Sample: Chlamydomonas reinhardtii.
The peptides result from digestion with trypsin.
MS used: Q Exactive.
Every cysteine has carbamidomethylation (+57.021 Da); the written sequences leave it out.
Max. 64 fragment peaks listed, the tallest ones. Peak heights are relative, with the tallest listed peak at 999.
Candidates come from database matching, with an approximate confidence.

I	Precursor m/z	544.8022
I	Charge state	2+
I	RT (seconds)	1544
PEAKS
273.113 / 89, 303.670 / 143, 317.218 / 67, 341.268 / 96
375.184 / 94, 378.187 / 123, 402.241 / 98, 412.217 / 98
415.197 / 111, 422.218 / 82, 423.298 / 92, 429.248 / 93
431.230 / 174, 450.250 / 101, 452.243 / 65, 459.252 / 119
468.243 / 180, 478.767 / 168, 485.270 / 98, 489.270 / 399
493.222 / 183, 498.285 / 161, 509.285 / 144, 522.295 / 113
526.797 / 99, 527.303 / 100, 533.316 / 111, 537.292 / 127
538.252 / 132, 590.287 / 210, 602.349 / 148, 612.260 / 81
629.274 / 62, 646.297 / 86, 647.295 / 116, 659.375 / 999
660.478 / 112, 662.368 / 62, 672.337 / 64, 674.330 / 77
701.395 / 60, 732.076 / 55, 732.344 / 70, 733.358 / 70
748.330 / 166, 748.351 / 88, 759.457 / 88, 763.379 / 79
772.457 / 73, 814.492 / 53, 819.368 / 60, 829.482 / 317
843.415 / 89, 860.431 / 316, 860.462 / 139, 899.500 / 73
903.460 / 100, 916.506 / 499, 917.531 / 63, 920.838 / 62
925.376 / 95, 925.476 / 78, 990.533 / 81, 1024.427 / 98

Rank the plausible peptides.
ATSGLGLGDGIK 0.99

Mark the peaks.
659.375: y_7, 916.506: y_10, 489.270: y_5, 829.482: y_9, 602.349: y_6, 509.285: y_11²⁺, 450.250: y_10-NH3²⁺, 412.217: b_5-H2O, 772.457: y_8, 899.500: y_10-NH3, 317.218: y_3

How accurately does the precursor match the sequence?
Calculated m/z: 544.8009; error: +2.3 ppm.